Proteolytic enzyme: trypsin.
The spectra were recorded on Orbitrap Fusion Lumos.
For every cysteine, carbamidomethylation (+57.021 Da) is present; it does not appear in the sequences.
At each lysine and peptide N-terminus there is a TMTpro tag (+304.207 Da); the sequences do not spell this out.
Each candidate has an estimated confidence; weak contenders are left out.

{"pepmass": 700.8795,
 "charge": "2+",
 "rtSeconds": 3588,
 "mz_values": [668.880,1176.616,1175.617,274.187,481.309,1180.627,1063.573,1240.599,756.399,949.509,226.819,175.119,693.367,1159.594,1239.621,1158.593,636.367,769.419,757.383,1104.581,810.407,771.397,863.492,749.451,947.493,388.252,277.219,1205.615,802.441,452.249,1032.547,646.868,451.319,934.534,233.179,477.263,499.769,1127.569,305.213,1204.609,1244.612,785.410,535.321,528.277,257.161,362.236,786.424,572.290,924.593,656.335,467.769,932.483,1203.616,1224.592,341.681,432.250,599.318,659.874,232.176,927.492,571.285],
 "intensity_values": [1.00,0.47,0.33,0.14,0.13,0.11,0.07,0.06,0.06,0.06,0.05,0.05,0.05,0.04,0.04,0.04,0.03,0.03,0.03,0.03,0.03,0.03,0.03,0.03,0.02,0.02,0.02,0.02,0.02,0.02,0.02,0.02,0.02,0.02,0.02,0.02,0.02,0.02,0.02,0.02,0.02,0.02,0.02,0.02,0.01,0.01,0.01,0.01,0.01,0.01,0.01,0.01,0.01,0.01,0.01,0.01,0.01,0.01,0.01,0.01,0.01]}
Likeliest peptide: M(+15.99)FTINAEVR
P(correct): 0.90
Modified residues: oxidation on M1 | Calculated monoisotopic mass: 1399.7454 Da | Precursor mass error: -0.7 ppm | Intensity explained: 45% | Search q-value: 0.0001 | Order not fixed by the main ion series: T3-N5, A6-E7
Ion assignments: p-CH4SO++ 668.88; y2+ 274.19; b7-CH4SO+ 1063.57; y8+ 949.51; y1+ 175.12; b3-CH4SO+ 636.37; b5-CH4SO+ 863.49; b4-CH4SO+ 749.45; y7+ 802.44; b1+ 452.25; b6-CH4SO+ 934.53; b7+ 1127.57; tag ion 305.21; y7-NH3+ 785.41; b2-CH4SO+ 535.32; y2-NH3+ 257.16; y8-NH3+ 932.48; b2+ 599.32; b5+ 927.49; y5-NH3+ 571.29